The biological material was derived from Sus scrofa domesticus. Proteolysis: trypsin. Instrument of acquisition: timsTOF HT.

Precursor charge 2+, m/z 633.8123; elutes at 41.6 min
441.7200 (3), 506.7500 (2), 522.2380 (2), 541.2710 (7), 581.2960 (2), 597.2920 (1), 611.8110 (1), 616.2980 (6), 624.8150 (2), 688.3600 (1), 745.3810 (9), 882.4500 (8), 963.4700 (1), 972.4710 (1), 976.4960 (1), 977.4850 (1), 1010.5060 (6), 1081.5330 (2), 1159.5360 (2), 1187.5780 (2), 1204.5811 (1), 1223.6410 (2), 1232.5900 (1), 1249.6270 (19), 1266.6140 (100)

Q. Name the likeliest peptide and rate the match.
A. GQAGAHGAEALER
Confidence in the match: 99%

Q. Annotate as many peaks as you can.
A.
  1266.61 prec+
  745.38 y7+
  882.45 y8+
  541.27 y11++
  1010.51 y10+
  441.72 y8++
  1081.53 y11+
  624.82 prec-H2O++
  522.24 b6+
  688.36 y6+
  963.47 b11+

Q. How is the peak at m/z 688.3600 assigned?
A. The identity of the m/z 688.3600 peak is y6+: the last 6 residues (AEALER), charge 1+.

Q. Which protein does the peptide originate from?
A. Hemoglobin subunit alpha (HBA, P01965), residues 19 to 31; the same sequence is also encoded elsewhere (other genes: 1).